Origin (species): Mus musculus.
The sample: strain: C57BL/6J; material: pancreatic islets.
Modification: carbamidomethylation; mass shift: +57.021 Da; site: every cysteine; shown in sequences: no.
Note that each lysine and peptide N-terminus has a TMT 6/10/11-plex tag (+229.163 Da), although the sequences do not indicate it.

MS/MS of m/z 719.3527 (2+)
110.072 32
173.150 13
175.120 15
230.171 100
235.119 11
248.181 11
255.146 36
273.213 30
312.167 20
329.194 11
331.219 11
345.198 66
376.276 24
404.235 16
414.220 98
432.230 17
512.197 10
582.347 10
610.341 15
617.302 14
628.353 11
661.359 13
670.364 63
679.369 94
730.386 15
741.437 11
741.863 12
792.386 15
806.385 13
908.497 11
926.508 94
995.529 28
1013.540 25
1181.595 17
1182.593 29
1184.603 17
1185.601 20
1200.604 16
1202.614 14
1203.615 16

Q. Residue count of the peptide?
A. Residues: 11.

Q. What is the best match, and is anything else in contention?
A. DS(ph)PVLSNSGPR (0.99)

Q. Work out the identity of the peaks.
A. [(175.120, "y1"), (329.194, "y3"), (617.302, "y6"), (730.386, "y7"), (926.508, "y9"), (345.198, "b1"), (512.197, "b2"), (255.146, "y2-NH3"), (312.167, "y3-NH3"), (908.497, "y9-H2O"), (995.529, "y10-H3PO4"), (414.220, "b2-H3PO4"), (610.341, "b4-H3PO4"), (670.364, "prec-H3PO4++"), (230.171, "intact tag")]

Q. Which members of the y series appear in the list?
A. y1, y3, y6, y7 and y9.